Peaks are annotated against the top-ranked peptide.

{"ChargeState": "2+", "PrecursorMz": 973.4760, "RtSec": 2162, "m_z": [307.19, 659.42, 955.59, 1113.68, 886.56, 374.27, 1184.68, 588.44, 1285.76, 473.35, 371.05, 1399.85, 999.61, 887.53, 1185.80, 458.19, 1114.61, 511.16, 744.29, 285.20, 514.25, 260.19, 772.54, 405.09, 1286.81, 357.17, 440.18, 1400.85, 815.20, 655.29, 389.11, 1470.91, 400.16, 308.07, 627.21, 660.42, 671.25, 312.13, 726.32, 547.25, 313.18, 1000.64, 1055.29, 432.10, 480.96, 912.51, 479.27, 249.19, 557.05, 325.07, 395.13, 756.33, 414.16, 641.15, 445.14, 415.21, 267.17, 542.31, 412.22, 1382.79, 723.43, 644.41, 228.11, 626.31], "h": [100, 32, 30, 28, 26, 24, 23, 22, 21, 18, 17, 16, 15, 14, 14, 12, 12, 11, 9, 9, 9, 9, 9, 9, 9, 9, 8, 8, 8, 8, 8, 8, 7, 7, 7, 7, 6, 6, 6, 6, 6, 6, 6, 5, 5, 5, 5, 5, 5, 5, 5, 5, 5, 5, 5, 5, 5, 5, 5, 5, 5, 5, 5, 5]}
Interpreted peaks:
260.19  y2
374.27  y3
473.35  y4
588.44  y5
659.42  y6
772.54  y7
886.56  y8
999.61  y9
1113.68  y10
1184.68  y11
1285.76  y12
1399.85  y13
1470.91  y14
389.11  b4
547.25  b6
357.17  y3-NH3
1382.79  y13-NH3
371.05  b4-H2O
458.19  b5-H2O
744.29  b8-H2O
660.42  y6 iso1
887.53  y8 iso1
1000.64  y9 iso1
1114.61  y10 iso1
1185.80  y11 iso1
1286.81  y12 iso1
1400.85  y13 iso1
Likeliest peptide: ESGDSANTANINIADVNIK (0.99)
Precursor mass error: -0.7 ppm; Bonds covered: 14 of 18; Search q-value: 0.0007; Protein: Uncharacterized protein (Ccel_0402, B8I5X0); Residues: 27-45; Precursor neutral mass: 1944.937 Da; Peptide ends: one end was not made by the enzyme

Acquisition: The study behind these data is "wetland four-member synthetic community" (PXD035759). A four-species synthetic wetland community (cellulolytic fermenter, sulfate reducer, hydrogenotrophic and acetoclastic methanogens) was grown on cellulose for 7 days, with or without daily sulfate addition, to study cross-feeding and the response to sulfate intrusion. Proteins were proteolysed with trypsin. The measurements used LTQ Orbitrap Elite as the mass spectrometer and HCD for fragmentation. The fragment scans are low resolution (about ±0.5 m/z).